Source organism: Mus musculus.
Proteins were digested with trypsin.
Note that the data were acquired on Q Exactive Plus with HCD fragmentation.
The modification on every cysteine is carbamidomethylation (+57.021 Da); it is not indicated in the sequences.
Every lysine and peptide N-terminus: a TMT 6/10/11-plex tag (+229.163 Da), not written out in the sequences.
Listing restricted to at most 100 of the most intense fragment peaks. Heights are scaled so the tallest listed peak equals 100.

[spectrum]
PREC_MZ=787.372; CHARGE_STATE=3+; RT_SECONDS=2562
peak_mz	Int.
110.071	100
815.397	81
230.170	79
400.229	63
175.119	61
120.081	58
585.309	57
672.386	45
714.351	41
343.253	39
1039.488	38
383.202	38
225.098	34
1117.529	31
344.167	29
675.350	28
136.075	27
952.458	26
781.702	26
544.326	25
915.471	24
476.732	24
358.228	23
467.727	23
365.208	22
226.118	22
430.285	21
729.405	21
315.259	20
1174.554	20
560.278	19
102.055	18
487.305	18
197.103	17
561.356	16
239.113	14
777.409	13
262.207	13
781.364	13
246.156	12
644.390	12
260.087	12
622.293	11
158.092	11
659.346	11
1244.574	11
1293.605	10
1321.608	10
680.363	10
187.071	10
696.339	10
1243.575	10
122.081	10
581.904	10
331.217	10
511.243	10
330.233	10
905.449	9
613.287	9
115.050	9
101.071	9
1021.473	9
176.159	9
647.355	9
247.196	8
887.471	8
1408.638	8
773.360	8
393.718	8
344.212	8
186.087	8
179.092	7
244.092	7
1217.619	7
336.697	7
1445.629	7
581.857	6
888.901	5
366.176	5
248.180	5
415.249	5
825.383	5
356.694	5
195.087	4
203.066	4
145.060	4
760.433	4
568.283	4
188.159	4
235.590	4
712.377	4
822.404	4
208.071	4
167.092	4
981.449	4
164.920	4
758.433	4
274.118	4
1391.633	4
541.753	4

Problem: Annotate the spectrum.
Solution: y1 +R at 175.119, y3 +PQ at 400.229, y5 +GQ at 585.309, y6 +E at 714.351, y7 +T at 815.397, y8 +H at 952.458, y8(2+) at 476.732, y9 +S at 1039.488, y11 +GF at 1243.575, y11(2+) at 622.293, y13 +SD at 1445.629, b1 +L at 343.253, b2 +S at 430.285, b3 +G at 487.305, b4 +G at 544.326, b5 +Q at 672.386, b6 +G at 729.405, b8 +GE at 915.471, b10 +SD at 1117.529, b11 +G at 1174.554, b12 +F at 1321.608, b13 +S at 1408.638, b14(2+) +H at 773.360, y1-NH3 at 158.092, y3-NH3 at 383.202, y5-NH3 at 568.283, y6-H2O at 696.339, y8-H2O(2+) at 467.727, y9-H2O at 1021.473, y9-H2O(2+) at 511.243, y11-H2O(2+) at 613.287, b6-NH3 at 712.377, b13-NH3 at 1391.633, a1 at 315.259, a5 at 644.390, a8 at 887.471, p-H2O(3+) at 781.364, p-NH3(3+) at 781.702, internal GG at 115.050, internal SG at 145.060, internal GQ at 186.087, internal GE at 187.071, internal SH-CO at 197.103, internal SD at 203.066, internal SH at 225.098, internal QP at 226.118, internal HT at 239.113, internal GGE at 244.092, internal SDG at 260.087, imm(Q) at 101.071, imm(E) at 102.055, imm(H) at 110.071, imm(F) at 120.081, cleaved tag at 230.170, y11 M+1 at 1244.574

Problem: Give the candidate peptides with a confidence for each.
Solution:
#1 LSGGQGGESDGFSHTEGQPQR, confident

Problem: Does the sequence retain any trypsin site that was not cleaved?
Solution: There are none.

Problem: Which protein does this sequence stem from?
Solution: RNA-binding protein 33 (Rbm33, Q9CXK9), residues 1050 to 1070.

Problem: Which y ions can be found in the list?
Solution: y1, y3, y5, y6, y7, y8, y9, y11 and y13.

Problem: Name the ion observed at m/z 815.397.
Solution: m/z 815.397 corresponds to y7, i.e. the last 7 residues (TEGQPQR), charge 1+.